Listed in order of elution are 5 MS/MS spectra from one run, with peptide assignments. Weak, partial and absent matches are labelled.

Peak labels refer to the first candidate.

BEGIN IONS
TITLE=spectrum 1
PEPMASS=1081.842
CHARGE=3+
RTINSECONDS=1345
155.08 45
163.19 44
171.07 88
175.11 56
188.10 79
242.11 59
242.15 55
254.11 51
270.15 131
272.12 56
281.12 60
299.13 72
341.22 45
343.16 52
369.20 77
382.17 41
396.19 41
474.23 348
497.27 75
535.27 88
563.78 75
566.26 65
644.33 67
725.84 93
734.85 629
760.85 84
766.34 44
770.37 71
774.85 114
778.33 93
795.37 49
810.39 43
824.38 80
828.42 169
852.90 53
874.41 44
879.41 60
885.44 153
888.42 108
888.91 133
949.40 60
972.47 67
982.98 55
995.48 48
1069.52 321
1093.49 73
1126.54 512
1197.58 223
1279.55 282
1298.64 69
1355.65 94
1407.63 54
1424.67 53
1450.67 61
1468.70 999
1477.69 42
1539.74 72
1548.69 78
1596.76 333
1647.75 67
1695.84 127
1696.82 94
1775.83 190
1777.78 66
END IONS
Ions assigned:
  474.23 y4+
  644.33 y6+
  828.42 y8+
  885.44 y9+
  972.47 y10+
  1069.52 y11+
  535.27 y11++
  1126.54 y12+
  563.78 y12++
  1197.58 y13+
  1298.64 y14+
  1355.65 y15+
  1468.70 y16+
  734.85 y16++
  1539.74 y17+
  770.37 y17++
  1596.76 y18+
  1695.84 y19+
  982.98 y22++
  1424.67 y31++
  242.11 b3+
  299.13 b4+
  396.19 b5+
  566.26 b7+
  1093.49 b12+
  1279.55 b14+
  1548.69 b17+
  774.85 b17++
  1647.75 b18+
  824.38 b18++
  852.90 b19++
  1775.83 b20+
  888.42 b20++
  725.84 y16-H2O++
  281.12 b4-H2O+
  879.41 b20-H2O++
  254.11 P[Oxidation]GT-H2O internal
  270.15 P[Oxidation]GV internal
  272.12 P[Oxidation]GT internal
  343.16 AP[Oxidation]GT internal
  497.27 P[Oxidation]GVVGA internal
  888.91 b20++ isotope
Leading candidate: GPSGPP[Oxidation]GP[Oxidation]DGNKGEP[Oxidation]GVVGAP[Oxidation]GTAGPSGPSGLP[Oxidation]GER
Confidence: tentative

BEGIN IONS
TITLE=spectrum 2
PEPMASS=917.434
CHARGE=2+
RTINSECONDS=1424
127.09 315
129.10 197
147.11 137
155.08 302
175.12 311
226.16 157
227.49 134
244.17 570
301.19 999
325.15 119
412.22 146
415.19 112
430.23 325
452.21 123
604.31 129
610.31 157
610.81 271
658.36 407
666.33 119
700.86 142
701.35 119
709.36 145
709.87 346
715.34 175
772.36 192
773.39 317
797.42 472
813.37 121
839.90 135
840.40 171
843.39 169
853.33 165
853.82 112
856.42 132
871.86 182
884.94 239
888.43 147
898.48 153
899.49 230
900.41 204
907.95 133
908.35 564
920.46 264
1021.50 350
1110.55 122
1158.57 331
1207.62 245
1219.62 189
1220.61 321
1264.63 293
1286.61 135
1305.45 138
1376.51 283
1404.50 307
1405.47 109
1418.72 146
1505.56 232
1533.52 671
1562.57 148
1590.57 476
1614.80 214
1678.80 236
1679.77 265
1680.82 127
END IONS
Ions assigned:
  175.12 y1+
  658.36 y6+
  773.39 y7+
  920.46 y8+
  1021.50 y9+
  1158.57 y10+
  1286.61 y11+
  813.37 b7+
Leading candidate: SAQNFQHTFN[Deamidated]VQAANR
Confidence: leaning
Other possibilities: SAQNFQHTFNVQAAN[Deamidated]R, doubtful
Protein match: Alpha-2-macroglobulin like 1 (A2ML1, F1MB32)

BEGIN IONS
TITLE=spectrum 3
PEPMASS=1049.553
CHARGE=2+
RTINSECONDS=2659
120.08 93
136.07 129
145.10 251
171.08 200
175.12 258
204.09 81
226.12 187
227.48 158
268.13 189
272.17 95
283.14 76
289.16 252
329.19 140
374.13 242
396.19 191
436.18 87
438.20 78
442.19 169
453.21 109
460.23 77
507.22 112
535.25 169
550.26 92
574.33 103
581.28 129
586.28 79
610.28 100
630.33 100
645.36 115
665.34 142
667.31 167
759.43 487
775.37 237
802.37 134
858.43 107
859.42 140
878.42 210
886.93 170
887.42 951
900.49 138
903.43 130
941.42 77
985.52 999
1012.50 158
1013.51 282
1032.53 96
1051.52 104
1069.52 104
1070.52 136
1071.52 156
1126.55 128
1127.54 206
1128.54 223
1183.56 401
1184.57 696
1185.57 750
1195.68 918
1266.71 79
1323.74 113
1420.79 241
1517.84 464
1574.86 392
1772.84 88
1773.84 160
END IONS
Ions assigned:
  175.12 y1+
  574.33 y6+
  645.36 y7+
  1195.68 y13+
  1266.71 y14+
  1323.74 y15+
  1420.79 y16+
  1517.84 y17+
  759.43 y17++
  1574.86 y18+
  900.49 y20++
  985.52 y22++
  396.19 b5+
  775.37 b9+
  903.43 b11+
  507.22 b6-NH3+
  226.12 PGA internal
  268.13 P[Oxidation]GP internal
  283.14 GPQ internal
  453.21 P[Oxidation]GPQG internal
  550.26 P[Oxidation]GPQGP internal
Leading candidate: GAP[Oxidation]GPQGPPGAP[Oxidation]GPLGIAGLTGAR
Confidence: tentative
Other possibilities: GAPGP[Oxidation]QGPPGAP[Oxidation]GPLGIAGLTGAR, doubtful

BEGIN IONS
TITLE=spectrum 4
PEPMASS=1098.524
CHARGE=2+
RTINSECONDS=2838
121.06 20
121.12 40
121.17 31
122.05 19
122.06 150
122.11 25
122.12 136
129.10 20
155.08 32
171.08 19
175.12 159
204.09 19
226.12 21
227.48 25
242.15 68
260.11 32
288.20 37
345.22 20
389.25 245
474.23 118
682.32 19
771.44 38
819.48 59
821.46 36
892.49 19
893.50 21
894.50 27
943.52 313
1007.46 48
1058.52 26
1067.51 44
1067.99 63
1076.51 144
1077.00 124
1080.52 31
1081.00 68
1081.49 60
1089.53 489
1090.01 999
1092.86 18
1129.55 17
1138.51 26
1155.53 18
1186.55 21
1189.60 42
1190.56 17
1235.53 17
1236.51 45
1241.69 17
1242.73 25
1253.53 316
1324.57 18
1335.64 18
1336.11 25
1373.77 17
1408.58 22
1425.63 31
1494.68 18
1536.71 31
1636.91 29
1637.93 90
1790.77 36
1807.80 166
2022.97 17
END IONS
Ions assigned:
  175.12 y1+
  389.25 y3+
  771.44 y7+
  943.52 y9+
  1189.60 y11+
  260.11 b2+
  1007.46 b9+
  1138.51 b10+
  1253.53 b11+
  1324.57 b12+
  1425.63 b13+
  1807.80 b17+
  1536.71 y14-NH3+
  1235.53 b11-H2O+
  1236.51 b11-NH3+
  1408.58 b13-NH3+
  1790.77 b17-NH3+
  1089.53 p-H2O++
  1090.01 p-NH3++
  155.08 PG internal
Leading candidate: QMVGQVNVEMDATPGIDLTR, carrying a sodium ion in place of a proton (+21.982 Da) at an undetermined site
Confidence: tentative

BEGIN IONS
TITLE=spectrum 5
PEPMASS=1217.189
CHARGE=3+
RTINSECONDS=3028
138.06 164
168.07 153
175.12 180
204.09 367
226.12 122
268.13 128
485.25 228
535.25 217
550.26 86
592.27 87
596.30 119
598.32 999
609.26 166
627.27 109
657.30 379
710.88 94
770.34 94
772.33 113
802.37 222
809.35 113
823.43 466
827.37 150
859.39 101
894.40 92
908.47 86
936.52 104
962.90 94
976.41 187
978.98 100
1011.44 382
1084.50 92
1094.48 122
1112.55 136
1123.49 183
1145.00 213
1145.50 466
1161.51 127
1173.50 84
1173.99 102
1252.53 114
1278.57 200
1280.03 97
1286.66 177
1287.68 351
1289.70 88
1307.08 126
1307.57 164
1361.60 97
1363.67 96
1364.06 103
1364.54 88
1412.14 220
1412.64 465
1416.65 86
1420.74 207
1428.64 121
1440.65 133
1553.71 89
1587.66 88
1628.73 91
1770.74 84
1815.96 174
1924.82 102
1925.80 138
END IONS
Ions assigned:
  175.12 y1+
  485.25 y3+
  657.30 y5+
  772.33 y6+
  976.41 y8+
  1123.49 y9+
  1252.53 y10+
  1770.74 y16+
  1924.82 y18+
  962.90 y18++
  1011.44 y19++
  1145.00 y22++
  1173.50 y23++
  1278.57 y25++
  1307.08 y26++
  1412.14 y28++
  1440.65 y29++
  770.34 b9+
  827.37 b10+
  1094.48 b13+
  1361.60 b16+
  1628.73 b19+
  809.35 b10-H2O+
  1553.71 b18-H2O+
  226.12 GPA internal
  268.13 GPP[Oxidation] internal
  535.25 PP[Oxidation]GPP[Oxidation]G internal
  1145.50 y22++ isotope
  1412.64 y28++ isotope
Leading candidate: GSQGSQGPAGPP[Oxidation]GPP[Oxidation]GPP[Oxidation]GPPGPSGGGYEFGFDGDFYR
Confidence: doubtful

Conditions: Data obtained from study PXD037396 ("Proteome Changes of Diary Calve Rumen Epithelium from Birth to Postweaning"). The specimen is from Bos taurus. Sample conditions: strain: Holstein; material: rumen epithelium. Proteins were digested with trypsin. MS/MS on Q Exactive HF, fragmentation by HCD.